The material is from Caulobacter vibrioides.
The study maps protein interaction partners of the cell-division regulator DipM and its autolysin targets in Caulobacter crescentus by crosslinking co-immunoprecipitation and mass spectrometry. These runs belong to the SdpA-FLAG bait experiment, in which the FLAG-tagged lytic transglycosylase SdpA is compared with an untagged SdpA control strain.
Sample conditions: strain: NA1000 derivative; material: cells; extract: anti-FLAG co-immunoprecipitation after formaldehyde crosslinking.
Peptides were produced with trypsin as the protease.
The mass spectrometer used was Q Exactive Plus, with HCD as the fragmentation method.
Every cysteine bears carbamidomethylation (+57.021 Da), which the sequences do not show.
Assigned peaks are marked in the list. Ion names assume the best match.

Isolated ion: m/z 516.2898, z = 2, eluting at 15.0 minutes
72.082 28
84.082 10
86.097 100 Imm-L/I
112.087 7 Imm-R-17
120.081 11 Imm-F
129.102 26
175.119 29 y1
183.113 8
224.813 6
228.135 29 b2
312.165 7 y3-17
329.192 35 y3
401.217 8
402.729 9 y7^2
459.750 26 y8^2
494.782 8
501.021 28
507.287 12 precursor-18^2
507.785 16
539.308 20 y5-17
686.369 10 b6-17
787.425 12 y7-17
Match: LNTFARPGR (prob. 98%)
Calculated monoisotopic mass: 1030.5672 Da | Error: -2.1 ppm | Matched intensity: 69% | Source protein: Chemoreceptor McpA (mcpA, Q00986) | Protein's organism: Caulobacter vibrioides | Measured neutral mass: 1030.565 Da | Order taken from the database: T3-R6, P7-G8